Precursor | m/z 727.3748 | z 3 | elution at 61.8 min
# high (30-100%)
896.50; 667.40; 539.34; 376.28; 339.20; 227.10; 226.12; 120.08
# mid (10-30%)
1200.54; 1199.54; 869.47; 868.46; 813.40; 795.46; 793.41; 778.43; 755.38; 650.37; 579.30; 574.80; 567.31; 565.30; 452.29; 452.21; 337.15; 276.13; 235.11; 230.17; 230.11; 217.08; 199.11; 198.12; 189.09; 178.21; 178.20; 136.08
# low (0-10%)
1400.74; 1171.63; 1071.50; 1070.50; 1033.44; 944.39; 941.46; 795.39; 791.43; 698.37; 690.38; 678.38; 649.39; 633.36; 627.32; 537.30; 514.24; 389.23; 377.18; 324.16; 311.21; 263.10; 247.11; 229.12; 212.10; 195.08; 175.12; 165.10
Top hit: SEPEPQILDFQTQQYK[TMT6plex]
ID confidence: near certain
PTMs: a TMT 6/10/11-plex tag on K16; Elemental formula: C95[13C]4H151N22[15N]O32; Calculated monoisotopic mass: 2179.1000 Da; Precursor mass error: +1.2 ppm; Cleavages seen: 8 of 15; Measured neutral mass: 2179.103 Da
Identified fragments: 539.34 = y2; 376.28 = y1; 226.12 = int(PQ); 667.40 = y3; 339.20 = int(PQI); 120.08 = imm F; 227.10 = int(EP); 896.50 = y5; 778.43 = y4-NH3; 230.17 = tag ion; 795.46 = y4; 199.11 = int(EP-CO); 567.31 = int(PQILD); 650.37 = y3-NH3; 565.30 = int(PEPQI); 189.09 = a2; 235.11 = int(DF-CO); 452.21 = int(PEPQ); 869.47 = y12²⁺; 217.08 = b2; 452.29 = int(PQIL); 230.11 = int(QT); 198.12 = int(PQ-CO); 136.08 = imm Y; 276.13 = int(FQ); 212.10 = int(QT-H2O); 678.38 = int(PEPQIL); 377.18 = int(FQT); 649.39 = y3-H2O; 263.10 = int(DF); 1171.63 = y7; 324.16 = int(PEP); 229.12 = int(LD)

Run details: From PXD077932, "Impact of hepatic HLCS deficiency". Sample origin: Mus musculus. Sample details: run type: fraction series; material: liver; genotype: Hlcs floxed; time: 24 h fasted; tmt mix: eGFP-injected control and iCre-injected Hlcs liver knockout; fraction: 18. The proteins were cleaved with trypsin. The measurements used Orbitrap Fusion Lumos as the mass spectrometer and HCD for fragmentation.